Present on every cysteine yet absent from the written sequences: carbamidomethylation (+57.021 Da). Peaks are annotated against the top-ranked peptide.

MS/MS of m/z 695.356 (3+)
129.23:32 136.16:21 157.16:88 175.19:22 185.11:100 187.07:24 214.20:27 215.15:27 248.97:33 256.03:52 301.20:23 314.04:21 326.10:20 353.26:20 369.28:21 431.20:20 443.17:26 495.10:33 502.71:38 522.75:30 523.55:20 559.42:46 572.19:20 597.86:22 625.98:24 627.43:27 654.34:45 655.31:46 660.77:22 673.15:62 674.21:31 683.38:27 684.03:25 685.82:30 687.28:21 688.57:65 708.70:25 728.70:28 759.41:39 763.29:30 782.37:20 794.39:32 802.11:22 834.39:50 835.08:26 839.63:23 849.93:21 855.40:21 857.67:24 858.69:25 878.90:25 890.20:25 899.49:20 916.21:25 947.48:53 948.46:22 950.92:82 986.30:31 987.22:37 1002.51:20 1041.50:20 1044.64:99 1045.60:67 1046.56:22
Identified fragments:
m/z 175.19: y1 +R
m/z 559.42: y5
m/z 688.57: y6 +E
m/z 759.41: y7 +A
m/z 947.48: y9 +GM
m/z 1044.64: y10 +P
m/z 522.75: y10^2+
m/z 673.15: y12^2+ +HY
m/z 858.69: y15^2+ +ELE
m/z 950.92: y17^2+ +AL
m/z 986.30: y18^2+ +A
m/z 185.11: b2 +LA
m/z 256.03: b3 +A
m/z 369.28: b4 +L
m/z 597.86: b11^2+
m/z 763.29: b14^2+ +MAE
m/z 157.16: a2 or y1-H2O
m/z 136.16: imm(Y)
m/z 948.46: y9 iso1
m/z 1045.60: y10 iso1
Rank 1: LAALELEHYPGMAEAEIAR
Match probability: 99%
PTMs: none
Chemical formula: C92H146N24O29S
Monoisotopic mass: 2083.0408 Da
Cleavages seen: 12 of 18
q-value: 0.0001
Observed mass: 2083.046 Da

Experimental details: This sample is of Methylorubrum extorquens PA1 origin. Recorded for this sample: strain: PA1; material: bacterial cells; setting: in planta (Arabidopsis thaliana phyllosphere). Proteins were proteolysed with trypsin. Spectra from Orbitrap Fusion, fragmentation method HCD. Fragments were measured at unit resolution, so match them within 0.5 m/z.